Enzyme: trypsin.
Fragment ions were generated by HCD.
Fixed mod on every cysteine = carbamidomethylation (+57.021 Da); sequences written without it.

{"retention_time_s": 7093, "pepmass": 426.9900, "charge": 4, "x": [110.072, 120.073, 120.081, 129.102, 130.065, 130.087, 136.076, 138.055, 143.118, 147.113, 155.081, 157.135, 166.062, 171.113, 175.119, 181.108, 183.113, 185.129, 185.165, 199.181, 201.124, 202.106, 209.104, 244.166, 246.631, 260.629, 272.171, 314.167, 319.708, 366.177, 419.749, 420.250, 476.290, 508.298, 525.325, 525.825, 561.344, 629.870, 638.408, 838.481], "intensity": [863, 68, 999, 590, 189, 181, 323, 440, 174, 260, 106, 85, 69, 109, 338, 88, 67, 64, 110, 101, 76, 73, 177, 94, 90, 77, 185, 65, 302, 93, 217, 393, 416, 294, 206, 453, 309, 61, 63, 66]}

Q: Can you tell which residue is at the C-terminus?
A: Arginine, R.

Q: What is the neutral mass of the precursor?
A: 1703.931 Da; that is (m/z − 1.00728) times 4.

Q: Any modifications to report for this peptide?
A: Yes (oxidation on M2).

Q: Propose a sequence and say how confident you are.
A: AM(ox)DLHAVLAELPRPR
Assignment confidence: 0.90

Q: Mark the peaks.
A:
175.119	y1
272.171	y2
525.325	y4
638.408	y5
319.708	y5++
838.481	y7
419.749	y7++
476.290	y8++
525.825	y9++
561.344	y10++
629.870	y11++
420.250	y11+++
508.298	y4-NH3
155.081	b2-CH4SO
143.118	AV-CO internal
157.135	LA-CO internal
171.113	AV internal
181.108	HA-CO internal
185.129	LA internal
209.104	HA internal
366.177	DLH internal
110.072	imm H

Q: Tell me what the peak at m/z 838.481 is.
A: Ion y7 is the peak at m/z 838.481: the last 7 residues (AELPRPR), charge 1+.

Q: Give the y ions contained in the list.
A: y1, y2, y4, y5, y7, y8, y9, y10 and y11.